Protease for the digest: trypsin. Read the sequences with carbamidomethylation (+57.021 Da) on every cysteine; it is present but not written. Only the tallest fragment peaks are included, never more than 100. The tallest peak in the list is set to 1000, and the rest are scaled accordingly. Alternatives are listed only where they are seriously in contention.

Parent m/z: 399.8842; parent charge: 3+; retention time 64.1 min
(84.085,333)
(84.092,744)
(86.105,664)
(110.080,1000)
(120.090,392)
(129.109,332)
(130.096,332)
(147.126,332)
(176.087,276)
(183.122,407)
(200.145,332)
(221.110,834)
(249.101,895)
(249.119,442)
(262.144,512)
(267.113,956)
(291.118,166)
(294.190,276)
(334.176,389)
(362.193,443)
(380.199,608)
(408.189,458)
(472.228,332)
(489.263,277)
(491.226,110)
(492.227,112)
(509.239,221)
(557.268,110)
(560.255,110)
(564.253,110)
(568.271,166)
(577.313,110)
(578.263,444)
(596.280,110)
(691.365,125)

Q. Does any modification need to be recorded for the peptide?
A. Modifications to report: none.

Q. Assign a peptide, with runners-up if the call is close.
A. EHIESLNLDK
Certainty: 0.99

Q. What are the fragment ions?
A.
- b2-H2O, 249.101
- y2, 262.144
- b2, 267.113
- b3-H2O, 362.193
- b3, 380.199
- b4-H2O, 491.226
- b4, 509.239
- b5-H2O, 578.263
- b5, 596.280

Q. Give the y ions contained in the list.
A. y2.

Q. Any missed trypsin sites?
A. Count: 0.